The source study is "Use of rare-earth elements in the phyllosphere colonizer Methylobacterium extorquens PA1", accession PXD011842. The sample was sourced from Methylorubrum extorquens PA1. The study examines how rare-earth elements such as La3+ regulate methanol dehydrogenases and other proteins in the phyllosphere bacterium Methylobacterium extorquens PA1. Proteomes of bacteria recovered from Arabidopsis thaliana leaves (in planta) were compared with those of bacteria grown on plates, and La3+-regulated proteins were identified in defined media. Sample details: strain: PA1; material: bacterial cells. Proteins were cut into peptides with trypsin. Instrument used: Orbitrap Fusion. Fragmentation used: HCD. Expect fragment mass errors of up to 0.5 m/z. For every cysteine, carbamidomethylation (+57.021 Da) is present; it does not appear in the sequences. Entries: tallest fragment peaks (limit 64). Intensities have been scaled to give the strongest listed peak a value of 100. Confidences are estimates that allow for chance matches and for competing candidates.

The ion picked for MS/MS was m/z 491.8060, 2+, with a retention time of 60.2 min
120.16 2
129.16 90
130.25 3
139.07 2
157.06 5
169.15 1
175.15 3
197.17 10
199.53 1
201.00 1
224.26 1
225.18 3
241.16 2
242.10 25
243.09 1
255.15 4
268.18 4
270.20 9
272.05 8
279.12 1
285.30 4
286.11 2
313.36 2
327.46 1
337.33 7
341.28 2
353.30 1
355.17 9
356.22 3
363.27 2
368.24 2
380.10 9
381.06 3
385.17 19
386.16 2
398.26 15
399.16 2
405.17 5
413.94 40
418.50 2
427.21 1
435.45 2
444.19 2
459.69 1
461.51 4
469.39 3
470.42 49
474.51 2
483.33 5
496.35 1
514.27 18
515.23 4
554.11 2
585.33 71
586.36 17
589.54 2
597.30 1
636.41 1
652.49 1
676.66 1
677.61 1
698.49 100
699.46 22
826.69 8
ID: [Carbamyl]-LKLAELPR, probability 90%
Calculated monoisotopic mass: 981.5971 Da | Mass error: +0.3 ppm | Bonds covered: 7 of 7 | Protein: Small ribosomal subunit protein uS14 (rpsN, A9W4S7) | Position in protein: 46-53 | Observed mass: 981.597 Da
Fragment matches: y1+ (175.15) | y2+ (272.05) | y3+ (385.17) | y4+ (514.27) | y5+ (585.33) | y6+ (698.49) | y7+ (826.69) | y7++ (413.94) | b2+ (285.30) | b3+ (398.26) | b4+ (469.39) | y2-NH3+ (255.15) | b2-NH3+ (268.18) | b3-H2O+ (380.10) | a1+ (129.16) | b3-H2O+ isotope (381.06) | y3+ isotope (386.16) | b3+ isotope (399.16) | y4+ isotope (515.23) | y5+ isotope (586.36) | y6+ isotope (699.46)